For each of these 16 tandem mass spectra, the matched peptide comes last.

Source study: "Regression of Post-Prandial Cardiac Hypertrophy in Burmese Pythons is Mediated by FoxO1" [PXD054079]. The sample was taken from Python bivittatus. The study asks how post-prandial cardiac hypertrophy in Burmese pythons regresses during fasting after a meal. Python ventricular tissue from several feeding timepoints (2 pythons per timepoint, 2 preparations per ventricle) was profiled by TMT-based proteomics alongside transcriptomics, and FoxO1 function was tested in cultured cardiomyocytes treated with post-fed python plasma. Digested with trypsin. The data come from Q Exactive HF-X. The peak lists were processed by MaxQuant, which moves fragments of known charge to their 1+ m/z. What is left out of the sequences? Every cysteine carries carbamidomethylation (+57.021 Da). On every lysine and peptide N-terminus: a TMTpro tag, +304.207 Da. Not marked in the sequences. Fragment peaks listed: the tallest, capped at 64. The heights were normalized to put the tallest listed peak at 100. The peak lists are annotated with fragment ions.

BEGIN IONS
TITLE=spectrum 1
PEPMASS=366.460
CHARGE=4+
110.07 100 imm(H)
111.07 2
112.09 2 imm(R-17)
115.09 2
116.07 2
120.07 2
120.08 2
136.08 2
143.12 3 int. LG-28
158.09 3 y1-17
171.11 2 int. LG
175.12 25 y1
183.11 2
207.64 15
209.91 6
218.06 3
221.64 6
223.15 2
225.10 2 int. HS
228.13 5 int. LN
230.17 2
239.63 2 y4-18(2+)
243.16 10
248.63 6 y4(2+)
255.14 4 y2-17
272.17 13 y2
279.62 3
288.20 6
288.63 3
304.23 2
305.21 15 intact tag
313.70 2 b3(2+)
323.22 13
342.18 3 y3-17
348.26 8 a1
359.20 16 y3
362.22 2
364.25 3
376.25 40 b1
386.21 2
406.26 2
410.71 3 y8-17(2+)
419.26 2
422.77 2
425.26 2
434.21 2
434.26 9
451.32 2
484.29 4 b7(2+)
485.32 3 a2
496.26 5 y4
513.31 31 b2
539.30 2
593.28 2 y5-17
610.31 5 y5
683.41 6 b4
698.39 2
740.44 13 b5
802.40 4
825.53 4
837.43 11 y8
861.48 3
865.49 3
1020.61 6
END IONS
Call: AHLGGLNHSPR
Certainty: 99%
Neutral mass: 1461.811 Da

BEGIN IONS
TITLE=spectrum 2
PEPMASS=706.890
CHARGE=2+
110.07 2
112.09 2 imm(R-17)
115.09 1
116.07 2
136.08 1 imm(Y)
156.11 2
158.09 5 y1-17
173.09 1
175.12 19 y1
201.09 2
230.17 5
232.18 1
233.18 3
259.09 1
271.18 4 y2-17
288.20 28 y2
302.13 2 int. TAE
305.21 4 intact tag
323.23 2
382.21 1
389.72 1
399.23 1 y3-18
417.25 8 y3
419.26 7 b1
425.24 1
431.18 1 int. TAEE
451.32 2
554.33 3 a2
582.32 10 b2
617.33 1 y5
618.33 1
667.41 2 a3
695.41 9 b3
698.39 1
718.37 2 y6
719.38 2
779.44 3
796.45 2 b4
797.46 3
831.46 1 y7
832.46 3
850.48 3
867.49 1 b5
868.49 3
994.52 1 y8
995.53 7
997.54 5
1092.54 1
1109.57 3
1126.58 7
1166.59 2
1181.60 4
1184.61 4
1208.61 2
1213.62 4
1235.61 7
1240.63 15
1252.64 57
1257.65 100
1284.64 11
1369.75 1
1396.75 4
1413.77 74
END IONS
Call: NYITAEELR
Certainty: 99%
Neutral mass: 1411.765 Da

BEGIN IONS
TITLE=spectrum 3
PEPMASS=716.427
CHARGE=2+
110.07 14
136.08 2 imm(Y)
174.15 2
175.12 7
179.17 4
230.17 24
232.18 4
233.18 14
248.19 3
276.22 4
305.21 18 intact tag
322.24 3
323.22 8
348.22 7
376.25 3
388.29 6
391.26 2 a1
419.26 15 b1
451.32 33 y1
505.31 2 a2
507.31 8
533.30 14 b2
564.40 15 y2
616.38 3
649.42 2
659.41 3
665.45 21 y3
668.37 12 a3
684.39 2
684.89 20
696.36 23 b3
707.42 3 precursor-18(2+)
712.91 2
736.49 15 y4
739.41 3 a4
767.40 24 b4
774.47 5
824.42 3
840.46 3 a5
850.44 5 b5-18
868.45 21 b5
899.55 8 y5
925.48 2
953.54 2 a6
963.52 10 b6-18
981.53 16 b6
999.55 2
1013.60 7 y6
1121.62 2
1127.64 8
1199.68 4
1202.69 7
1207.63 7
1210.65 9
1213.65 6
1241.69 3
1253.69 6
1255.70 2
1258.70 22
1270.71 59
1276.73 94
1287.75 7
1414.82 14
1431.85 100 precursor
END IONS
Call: NNYATLK
Certainty: 99%
Neutral mass: 1430.839 Da

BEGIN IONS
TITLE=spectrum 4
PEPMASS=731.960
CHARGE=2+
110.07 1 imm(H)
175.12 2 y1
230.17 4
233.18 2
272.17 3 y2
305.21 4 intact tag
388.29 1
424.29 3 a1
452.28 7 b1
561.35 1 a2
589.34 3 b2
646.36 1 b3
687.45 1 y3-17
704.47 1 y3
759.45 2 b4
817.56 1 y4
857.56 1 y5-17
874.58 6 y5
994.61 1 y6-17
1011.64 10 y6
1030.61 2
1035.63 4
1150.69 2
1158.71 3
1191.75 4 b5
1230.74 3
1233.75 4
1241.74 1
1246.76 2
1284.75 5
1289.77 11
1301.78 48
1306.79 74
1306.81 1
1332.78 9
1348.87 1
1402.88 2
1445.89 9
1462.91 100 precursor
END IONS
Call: FHGLKPR
Certainty: 90%
Neutral mass: 1461.905 Da

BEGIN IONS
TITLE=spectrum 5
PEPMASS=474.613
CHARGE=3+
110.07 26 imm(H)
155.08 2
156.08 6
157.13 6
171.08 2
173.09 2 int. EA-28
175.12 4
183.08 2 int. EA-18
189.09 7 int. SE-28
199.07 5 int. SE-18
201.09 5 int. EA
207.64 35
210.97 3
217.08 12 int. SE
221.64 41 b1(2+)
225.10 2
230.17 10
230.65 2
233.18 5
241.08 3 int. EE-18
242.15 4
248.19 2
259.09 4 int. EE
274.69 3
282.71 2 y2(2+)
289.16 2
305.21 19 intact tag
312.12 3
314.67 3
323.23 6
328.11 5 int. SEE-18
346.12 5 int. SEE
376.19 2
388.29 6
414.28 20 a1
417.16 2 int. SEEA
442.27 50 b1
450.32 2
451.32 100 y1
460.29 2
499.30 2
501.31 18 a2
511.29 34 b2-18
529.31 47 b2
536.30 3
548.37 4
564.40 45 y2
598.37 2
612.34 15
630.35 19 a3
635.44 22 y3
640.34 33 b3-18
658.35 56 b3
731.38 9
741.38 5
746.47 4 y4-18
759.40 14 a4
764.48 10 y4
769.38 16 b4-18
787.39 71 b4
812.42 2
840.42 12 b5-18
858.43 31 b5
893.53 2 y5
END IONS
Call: HSEEALK
Certainty: 99%
Neutral mass: 1420.817 Da

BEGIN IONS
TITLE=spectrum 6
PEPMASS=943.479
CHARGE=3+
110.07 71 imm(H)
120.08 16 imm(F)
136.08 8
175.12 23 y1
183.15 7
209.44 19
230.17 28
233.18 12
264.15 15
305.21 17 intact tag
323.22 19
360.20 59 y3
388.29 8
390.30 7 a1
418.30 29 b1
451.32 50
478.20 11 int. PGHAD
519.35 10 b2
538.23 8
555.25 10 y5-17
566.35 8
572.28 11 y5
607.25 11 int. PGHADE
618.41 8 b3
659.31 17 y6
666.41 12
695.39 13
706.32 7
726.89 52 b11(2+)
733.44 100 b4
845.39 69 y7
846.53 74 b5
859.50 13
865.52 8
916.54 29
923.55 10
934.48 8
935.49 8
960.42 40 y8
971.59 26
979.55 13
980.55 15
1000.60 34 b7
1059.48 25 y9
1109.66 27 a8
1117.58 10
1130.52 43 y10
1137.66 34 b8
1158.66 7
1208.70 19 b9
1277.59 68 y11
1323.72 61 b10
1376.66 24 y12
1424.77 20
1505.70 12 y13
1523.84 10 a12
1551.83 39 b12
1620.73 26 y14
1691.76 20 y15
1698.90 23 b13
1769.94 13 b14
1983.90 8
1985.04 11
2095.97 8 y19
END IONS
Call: LTVDLPGHADEVFAVDWSPDGQR
Certainty: 99%
Neutral mass: 2827.415 Da

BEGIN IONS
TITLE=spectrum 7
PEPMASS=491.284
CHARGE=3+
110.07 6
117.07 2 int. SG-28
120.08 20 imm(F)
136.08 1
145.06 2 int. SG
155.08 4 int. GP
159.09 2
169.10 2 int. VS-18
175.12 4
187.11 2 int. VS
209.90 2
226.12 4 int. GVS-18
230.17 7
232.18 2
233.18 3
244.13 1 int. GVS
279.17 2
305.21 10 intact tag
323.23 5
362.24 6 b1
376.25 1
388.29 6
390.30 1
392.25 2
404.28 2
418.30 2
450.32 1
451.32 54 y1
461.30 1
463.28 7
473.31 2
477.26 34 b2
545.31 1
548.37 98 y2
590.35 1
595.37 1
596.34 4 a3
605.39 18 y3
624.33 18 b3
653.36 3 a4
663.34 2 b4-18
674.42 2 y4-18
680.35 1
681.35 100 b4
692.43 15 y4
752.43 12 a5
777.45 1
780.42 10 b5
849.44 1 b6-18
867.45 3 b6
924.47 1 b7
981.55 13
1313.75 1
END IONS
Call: GDFGVSGPK
Certainty: 99%
Neutral mass: 1470.830 Da

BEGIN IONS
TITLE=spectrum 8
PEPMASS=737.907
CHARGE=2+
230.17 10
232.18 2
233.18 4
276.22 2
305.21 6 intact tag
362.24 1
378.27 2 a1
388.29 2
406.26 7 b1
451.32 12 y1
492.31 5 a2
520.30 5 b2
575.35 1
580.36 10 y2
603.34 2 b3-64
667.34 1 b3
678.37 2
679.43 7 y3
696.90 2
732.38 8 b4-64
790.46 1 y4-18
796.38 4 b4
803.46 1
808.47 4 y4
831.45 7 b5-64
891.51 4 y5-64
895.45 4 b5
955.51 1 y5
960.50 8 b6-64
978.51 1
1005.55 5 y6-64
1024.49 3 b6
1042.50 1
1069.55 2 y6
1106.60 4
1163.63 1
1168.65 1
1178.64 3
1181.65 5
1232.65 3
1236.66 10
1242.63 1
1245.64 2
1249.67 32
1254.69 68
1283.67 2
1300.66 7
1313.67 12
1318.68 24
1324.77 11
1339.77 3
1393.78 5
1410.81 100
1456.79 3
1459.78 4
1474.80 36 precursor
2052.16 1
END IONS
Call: TNM[Oxidation]EVEK
Certainty: 90%
Neutral mass: 1473.799 Da

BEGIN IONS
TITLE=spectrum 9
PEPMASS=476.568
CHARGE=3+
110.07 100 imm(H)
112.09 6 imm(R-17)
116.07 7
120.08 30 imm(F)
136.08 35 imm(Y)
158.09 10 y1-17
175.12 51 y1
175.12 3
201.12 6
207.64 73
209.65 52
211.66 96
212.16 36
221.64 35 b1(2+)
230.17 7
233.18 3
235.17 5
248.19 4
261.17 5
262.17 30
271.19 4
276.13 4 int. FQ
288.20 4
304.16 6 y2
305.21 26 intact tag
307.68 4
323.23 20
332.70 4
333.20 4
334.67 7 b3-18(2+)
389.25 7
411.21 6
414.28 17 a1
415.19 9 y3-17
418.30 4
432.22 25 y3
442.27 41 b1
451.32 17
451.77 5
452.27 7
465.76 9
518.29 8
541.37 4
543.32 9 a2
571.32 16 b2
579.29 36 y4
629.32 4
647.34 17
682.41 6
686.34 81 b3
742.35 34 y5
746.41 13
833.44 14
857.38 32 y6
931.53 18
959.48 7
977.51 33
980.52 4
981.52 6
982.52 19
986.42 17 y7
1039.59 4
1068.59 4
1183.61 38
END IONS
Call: HEDYFQER
Certainty: 99%
Neutral mass: 1426.682 Da

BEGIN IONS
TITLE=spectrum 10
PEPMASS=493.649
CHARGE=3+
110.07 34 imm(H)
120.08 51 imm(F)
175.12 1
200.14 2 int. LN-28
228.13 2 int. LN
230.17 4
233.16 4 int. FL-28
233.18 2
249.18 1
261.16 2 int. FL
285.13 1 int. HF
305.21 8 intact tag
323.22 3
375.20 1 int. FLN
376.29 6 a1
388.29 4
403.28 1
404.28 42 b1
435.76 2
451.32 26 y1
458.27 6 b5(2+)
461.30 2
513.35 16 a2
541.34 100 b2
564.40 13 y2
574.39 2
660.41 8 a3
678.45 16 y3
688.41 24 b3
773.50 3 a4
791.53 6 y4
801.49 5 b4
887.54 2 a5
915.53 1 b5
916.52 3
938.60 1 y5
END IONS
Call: VHFLNLK
Certainty: 99%
Neutral mass: 1477.925 Da

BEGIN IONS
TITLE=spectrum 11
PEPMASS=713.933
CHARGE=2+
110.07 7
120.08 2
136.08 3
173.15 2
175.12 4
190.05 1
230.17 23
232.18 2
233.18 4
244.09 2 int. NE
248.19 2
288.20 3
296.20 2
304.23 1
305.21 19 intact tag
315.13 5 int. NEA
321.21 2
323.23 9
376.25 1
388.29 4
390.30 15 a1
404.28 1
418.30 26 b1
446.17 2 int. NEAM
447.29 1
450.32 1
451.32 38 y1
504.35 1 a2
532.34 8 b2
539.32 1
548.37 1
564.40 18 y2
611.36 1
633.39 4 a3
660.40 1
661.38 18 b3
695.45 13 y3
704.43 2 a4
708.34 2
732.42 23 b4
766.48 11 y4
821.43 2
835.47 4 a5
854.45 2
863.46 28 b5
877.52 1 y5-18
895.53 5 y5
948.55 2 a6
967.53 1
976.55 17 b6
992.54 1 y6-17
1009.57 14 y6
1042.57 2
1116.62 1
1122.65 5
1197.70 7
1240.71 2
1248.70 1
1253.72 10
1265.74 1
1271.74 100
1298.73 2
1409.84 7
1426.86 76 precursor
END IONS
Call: INEAMIK
Certainty: 99%
Neutral mass: 1425.851 Da

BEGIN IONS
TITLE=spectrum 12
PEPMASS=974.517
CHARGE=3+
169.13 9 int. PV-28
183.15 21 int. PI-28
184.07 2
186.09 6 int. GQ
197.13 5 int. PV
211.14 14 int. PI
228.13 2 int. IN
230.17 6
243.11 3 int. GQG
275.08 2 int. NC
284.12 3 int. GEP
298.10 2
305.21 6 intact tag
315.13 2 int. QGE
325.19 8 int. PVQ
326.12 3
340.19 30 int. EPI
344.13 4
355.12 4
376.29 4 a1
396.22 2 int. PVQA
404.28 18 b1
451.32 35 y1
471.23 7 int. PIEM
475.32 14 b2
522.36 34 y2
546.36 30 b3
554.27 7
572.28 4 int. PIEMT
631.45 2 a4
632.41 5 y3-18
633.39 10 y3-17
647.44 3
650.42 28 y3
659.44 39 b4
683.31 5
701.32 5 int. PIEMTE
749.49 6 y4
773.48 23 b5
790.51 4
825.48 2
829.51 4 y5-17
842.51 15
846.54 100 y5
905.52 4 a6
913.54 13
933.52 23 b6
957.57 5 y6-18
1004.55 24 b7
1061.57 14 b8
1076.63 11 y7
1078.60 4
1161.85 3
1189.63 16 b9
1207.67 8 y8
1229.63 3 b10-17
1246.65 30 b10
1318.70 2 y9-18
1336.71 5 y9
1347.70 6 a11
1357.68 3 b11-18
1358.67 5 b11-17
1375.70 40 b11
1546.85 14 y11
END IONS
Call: VAAINCAGQGEPIEMTEPVQAK
Certainty: 99%
Neutral mass: 2920.529 Da

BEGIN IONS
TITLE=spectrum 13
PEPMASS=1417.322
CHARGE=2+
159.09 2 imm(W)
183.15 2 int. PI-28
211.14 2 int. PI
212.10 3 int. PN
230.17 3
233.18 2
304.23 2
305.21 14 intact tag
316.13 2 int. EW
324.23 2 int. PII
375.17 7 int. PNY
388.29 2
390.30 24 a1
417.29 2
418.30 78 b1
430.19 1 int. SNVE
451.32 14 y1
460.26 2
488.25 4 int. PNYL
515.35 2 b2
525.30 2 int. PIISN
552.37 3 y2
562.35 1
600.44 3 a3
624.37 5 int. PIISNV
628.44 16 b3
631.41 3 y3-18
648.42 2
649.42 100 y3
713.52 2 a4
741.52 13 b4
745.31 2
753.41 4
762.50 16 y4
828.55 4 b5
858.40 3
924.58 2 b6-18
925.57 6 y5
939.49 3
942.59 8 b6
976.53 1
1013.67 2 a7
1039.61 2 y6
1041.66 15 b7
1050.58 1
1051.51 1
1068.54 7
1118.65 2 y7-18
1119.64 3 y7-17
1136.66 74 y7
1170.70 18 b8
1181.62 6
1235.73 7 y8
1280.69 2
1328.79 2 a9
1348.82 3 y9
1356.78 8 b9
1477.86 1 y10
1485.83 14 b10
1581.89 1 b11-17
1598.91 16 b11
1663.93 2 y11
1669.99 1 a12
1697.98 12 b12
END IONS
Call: IPIISNVEWELVPNYLPTK
Certainty: 99%
Neutral mass: 2832.629 Da

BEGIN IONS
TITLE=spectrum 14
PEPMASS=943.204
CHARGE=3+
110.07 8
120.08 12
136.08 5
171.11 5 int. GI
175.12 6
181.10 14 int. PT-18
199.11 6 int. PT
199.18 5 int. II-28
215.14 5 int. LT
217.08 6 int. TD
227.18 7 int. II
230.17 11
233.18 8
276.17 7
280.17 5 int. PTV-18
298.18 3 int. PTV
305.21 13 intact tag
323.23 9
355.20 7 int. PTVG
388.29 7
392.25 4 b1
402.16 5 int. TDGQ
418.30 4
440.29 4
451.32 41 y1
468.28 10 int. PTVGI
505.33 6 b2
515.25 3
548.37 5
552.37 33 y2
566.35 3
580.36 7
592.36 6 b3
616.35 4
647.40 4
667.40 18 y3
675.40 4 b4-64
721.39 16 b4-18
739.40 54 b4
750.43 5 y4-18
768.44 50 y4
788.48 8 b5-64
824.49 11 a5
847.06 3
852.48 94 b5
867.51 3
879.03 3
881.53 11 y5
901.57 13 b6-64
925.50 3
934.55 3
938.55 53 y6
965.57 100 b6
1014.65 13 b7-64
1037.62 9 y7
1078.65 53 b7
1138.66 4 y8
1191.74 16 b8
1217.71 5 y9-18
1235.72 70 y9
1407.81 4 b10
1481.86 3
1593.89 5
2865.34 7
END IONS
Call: SISM[Oxidation]IILLTDGQPTVGITDTK
Certainty: 99%
Neutral mass: 2826.590 Da

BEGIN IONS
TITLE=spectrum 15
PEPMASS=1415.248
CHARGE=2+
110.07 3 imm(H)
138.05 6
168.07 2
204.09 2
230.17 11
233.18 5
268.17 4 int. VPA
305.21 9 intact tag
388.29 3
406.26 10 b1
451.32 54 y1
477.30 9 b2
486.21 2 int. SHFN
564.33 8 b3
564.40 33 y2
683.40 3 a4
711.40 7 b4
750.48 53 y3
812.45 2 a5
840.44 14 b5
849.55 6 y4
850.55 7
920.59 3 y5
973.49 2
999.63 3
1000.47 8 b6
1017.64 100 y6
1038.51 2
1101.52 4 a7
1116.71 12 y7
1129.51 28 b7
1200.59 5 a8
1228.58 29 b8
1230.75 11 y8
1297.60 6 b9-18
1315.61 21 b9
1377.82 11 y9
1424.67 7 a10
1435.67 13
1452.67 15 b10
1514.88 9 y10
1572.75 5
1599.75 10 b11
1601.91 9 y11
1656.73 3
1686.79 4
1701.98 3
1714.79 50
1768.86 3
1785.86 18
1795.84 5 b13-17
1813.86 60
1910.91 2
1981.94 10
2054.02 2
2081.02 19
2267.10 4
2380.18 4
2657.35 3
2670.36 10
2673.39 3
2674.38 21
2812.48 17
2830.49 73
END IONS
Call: TASFECEVSHFNVPAVWLK
Certainty: 99%
Neutral mass: 2828.481 Da

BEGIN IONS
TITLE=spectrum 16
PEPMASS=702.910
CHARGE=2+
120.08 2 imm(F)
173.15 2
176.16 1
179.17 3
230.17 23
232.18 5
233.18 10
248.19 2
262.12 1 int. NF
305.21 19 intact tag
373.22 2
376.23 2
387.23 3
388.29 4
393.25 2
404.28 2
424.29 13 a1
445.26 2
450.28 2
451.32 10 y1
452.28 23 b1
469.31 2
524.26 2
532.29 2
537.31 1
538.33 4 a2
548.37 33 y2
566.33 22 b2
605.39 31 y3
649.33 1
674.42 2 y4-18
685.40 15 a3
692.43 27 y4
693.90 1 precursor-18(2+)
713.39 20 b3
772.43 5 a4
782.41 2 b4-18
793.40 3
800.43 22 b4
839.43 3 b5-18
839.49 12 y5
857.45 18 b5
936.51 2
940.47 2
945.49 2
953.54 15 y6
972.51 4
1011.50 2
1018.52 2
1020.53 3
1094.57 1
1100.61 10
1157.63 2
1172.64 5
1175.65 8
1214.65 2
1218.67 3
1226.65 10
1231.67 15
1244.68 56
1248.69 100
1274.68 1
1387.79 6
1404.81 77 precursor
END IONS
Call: FNFSGPK
Certainty: 99%
Neutral mass: 1403.805 Da